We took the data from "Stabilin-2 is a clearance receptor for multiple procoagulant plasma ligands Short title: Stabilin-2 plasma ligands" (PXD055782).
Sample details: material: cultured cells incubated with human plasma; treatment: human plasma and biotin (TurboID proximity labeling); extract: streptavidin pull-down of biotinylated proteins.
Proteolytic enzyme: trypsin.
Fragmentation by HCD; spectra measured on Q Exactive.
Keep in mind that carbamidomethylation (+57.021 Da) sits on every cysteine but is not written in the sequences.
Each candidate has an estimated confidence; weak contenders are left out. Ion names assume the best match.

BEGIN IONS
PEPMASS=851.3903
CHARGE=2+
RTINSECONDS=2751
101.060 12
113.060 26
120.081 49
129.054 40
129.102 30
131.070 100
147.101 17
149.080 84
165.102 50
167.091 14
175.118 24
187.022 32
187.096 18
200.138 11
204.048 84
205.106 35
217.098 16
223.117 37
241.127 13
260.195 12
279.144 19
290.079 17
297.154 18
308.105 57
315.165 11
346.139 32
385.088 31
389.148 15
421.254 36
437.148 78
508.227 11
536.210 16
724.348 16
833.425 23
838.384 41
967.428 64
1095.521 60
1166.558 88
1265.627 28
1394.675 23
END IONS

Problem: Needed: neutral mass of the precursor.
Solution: Taking the proton mass 1.00728 off the m/z and then multiplying by 2 gives 1700.766 Da.

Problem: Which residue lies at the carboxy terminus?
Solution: R, arginine.

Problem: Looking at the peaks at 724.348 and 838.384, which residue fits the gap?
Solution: The separation is 114.036, consistent with asparagine (N) at residue mass 114.043.

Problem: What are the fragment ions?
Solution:
175.118	y1
421.254	y3
724.348	y6
838.384	y7
967.428	y8
1095.521	y9
1166.558	y10
1265.627	y11
1394.675	y12
308.105	b2
437.148	b3
536.210	b4
200.138	int. AK
290.079	int. CE
346.139	int. MDV
389.148	int. CEV
120.081	Imm-F

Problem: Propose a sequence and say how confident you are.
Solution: {"FCEVAKENGMDVFR": "99%"}

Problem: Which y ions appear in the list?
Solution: y1, y3, y6, y7, y8, y9, y10, y11 and y12.

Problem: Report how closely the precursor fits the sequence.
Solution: Calculated m/z 851.3898 implies an error of +0.6 ppm.

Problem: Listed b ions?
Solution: b2, b3 and b4.